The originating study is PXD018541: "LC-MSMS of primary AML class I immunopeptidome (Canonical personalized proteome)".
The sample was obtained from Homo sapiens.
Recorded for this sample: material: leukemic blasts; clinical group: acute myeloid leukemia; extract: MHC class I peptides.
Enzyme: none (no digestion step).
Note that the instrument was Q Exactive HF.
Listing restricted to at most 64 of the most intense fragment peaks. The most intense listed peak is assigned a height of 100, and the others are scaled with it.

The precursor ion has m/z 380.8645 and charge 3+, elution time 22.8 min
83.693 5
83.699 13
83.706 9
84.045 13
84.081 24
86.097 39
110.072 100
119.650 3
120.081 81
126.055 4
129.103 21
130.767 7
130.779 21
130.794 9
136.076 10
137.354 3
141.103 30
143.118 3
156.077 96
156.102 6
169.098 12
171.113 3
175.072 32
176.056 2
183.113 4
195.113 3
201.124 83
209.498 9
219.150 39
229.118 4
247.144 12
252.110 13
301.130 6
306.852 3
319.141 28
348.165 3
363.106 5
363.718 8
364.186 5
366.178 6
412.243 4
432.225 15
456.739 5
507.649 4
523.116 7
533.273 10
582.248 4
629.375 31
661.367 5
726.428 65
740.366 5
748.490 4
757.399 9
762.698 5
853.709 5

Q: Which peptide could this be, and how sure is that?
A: DIHNKTLYH, 99%

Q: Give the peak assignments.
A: 84.081 = K-17 immonium, 86.097 = L/I immonium, 110.072 = H immonium, 136.076 = Y immonium, 156.077 = y1, 201.124 = a2, 229.118 = b2, 252.110 = int. HN, 301.130 = y2-18, 319.141 = y2, 348.165 = b3-18, 366.178 = b3, 432.225 = y3, 456.739 = y7^2, 533.273 = y4, 661.367 = y5, 757.399 = y6-18

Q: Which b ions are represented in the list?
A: b2 and b3.

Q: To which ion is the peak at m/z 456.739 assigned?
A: Peak at m/z 456.739, assigned y7^2: the last 7 residues (HNKTLYH), charge 2+.